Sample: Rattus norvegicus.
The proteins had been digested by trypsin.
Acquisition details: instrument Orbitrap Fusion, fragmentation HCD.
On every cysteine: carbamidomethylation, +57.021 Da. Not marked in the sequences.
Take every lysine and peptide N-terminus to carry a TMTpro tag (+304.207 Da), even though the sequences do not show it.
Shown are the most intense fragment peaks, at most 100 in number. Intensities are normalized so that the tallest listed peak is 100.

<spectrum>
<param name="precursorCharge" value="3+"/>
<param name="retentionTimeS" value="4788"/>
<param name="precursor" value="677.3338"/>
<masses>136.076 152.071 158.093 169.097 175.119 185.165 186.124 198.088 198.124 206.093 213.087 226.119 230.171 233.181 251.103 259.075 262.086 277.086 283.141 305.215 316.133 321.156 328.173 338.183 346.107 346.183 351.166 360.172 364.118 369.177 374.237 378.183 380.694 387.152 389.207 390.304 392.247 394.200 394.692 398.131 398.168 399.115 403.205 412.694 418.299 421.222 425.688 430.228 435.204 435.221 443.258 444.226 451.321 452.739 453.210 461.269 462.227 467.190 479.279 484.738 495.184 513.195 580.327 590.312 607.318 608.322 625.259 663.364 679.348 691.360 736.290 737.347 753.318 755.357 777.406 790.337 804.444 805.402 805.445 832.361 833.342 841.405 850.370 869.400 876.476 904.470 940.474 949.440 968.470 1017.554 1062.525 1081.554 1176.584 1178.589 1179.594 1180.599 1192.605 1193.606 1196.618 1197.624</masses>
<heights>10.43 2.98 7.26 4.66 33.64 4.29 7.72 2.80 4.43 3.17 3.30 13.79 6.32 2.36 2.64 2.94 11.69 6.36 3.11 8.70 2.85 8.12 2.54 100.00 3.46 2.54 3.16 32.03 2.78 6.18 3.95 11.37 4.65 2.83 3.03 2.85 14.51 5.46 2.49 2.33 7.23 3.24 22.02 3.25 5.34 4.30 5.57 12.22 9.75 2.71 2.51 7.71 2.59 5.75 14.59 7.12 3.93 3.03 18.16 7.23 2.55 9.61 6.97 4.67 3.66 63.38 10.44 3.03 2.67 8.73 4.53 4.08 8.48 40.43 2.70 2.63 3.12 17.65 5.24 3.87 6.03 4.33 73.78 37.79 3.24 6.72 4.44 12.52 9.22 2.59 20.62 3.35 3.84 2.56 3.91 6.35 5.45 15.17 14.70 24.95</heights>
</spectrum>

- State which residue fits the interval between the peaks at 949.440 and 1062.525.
  Gap 113.085: leucine or isoleucine (L/I), residue mass 113.084.

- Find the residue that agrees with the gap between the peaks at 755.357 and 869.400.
  The two peaks differ by 114.043; this matches asparagine (N), residue mass 114.043.

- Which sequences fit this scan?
  SSEM(ox)NVLVPQGDDYR
Probability: 99%

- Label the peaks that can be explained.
  y2 338.183, y7 850.370, b3 608.322, b4 755.357, b5 869.400, y1 175.119, y9 1062.525, b2 479.279, b5-CH4SO 805.402, y3 453.210, b1 392.247, int(PQ) 226.119, y8 949.440, int(M(ox)N) 262.086, y5 625.259, imm Y 136.076, y3-H2O 435.204, int(PQGDD) 513.195, b6 968.470, b4-CH4SO 691.360, whole tag 305.215, y6 753.318, y2-NH3 321.156, y1-NH3 158.093, int(PQGD) 398.168, b2-H2O 461.269, a3 580.327, b6-CH4SO 904.470, int(EM(ox)) 277.086, y7-NH3 833.342, y7(2+) 425.688, b3-H2O 590.312, y6-NH3 736.290, a6 940.474, int(PQ-CO) 198.124, a5 841.405, b4-H2O 737.347, y7-H2O 832.361, int(SEM(ox)-H2O) 346.107, b7 1081.554, int(PQG) 283.141, int(EM(ox)-H2O) 259.075, int(SEM(ox)) 364.118, b7-CH4SO 1017.554